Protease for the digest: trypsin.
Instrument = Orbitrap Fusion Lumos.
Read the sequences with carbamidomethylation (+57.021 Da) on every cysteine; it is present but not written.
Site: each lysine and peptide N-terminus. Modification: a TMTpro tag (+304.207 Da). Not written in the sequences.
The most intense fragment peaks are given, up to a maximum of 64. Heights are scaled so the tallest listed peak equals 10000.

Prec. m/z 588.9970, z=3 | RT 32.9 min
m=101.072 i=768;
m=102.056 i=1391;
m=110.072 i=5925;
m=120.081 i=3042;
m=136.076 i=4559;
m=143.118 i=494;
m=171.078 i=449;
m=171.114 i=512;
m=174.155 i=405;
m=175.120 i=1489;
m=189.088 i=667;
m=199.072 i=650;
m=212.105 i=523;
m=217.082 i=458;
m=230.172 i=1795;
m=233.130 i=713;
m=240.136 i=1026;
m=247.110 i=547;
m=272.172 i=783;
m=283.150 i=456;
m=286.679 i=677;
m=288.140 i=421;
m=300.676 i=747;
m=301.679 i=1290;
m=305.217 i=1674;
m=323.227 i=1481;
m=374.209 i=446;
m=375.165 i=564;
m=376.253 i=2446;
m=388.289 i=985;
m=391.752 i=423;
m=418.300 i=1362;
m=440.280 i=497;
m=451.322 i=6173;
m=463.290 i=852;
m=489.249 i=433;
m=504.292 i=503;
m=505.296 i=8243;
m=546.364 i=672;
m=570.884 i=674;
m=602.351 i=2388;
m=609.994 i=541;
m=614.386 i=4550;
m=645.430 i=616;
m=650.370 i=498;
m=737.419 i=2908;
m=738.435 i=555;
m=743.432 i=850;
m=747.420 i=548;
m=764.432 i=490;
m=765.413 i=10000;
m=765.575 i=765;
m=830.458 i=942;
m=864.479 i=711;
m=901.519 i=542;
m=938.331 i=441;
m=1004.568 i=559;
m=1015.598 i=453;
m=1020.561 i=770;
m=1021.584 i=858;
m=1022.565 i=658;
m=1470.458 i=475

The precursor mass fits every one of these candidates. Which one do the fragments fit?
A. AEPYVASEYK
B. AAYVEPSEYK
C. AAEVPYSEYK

It's A: AEPYVASEYK. b and y ions matched to peaks: 10 for A, 6 for B and 6 for C.

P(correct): 0.99
Interpreted peaks: y1 = 451.322; y2 = 614.386; y3 = 743.432; y4 = 830.458; b1 = 376.253; b2 = 505.296; b3 = 602.351; b4 = 765.413; b5 = 864.479; b7 = 1022.565; a4 = 737.419; int(VA-CO) = 143.118; int(VA) = 171.114; int(SE-CO) = 189.088; int(SE-H2O) = 199.072; int(SE) = 217.082; E immonium = 102.056; Y immonium = 136.076; intact tag = 305.217